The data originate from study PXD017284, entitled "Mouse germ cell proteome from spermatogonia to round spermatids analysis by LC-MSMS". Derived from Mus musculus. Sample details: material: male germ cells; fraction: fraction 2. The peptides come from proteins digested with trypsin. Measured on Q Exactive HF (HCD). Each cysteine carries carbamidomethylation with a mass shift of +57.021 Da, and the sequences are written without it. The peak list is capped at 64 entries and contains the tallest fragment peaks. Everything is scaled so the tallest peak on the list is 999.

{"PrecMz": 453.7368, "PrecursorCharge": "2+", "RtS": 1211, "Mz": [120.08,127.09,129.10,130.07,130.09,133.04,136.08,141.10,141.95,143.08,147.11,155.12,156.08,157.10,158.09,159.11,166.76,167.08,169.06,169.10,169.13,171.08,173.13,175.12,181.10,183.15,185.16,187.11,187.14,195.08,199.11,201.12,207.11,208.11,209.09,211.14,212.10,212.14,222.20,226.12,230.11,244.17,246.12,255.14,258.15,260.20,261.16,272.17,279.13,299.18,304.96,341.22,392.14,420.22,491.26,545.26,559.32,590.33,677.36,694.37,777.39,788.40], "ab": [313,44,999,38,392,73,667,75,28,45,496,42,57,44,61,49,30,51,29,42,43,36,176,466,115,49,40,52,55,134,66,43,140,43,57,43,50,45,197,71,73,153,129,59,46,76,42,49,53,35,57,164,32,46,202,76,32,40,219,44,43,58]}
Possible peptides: {"TQSVACIK": 0.99}
PTMs: only the fixed ones
Chemical formula: C37H67N11O13S
Calculated monoisotopic mass: 905.4641 Da
Mass error: -5.5 ppm
Intensity explained: 38%
Bond coverage: 6 of 7
Order not fixed by the main ion series: T1-Q2
Peak labels: 129.10: y1-H2O; 147.11: y1; 130.09: y1-NH3; 677.36: y6; 491.26: y4; 260.20: y2; 133.04: immonium C(cam); 230.11: b2; 788.40: y7-NH3; 212.10: b2-H2O; 420.22: y3; 258.15: internal SVA; 590.33: y5